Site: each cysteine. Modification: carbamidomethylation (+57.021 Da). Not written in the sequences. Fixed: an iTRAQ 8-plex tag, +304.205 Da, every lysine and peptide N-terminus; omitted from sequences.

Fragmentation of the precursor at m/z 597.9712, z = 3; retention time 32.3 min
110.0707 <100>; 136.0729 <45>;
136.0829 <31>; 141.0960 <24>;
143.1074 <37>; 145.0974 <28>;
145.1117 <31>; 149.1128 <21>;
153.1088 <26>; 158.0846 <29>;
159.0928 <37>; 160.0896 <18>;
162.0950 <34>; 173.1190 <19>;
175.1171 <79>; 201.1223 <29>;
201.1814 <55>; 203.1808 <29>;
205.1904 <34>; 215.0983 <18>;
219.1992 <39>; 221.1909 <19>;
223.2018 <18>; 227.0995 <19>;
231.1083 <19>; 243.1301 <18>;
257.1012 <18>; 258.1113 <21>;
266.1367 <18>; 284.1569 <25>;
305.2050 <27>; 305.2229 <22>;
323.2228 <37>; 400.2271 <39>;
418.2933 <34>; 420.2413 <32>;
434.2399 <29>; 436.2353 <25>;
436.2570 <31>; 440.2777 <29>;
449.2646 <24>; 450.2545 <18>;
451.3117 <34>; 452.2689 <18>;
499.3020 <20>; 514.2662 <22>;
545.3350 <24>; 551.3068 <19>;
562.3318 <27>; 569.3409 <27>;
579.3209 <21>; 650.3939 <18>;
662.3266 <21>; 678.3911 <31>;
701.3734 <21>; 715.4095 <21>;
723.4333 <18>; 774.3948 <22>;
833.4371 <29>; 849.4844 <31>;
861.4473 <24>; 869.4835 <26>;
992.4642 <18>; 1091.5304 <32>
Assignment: MHQVMSLEEVER
Confidence: fairly confident
Modifications: only the fixed ones
Molecular formula: C68[13C]7H126N21[15N]O24S2
Monoisotopic mass: 1790.8962 Da
Precursor error: -2.5 ppm
Backbone bonds with an ion: 6 of 11
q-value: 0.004
Species: Felis catus
Neutral mass: 1790.892 Da
Stretches of unproven order: H2-Q3, L7-E11
Peak annotations: immonium H 110.0707; y1 175.1171; b1 436.2570; y4-H2O 514.2662; b3 701.3734; y6 774.3948; y7 861.4473; y8 992.4642; y9 1091.5304

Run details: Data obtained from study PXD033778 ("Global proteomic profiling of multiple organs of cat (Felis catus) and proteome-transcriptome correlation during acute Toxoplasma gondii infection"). The sample analysed here came from Felis catus. The protease here was trypsin. The instrument in this experiment was TripleTOF 5600.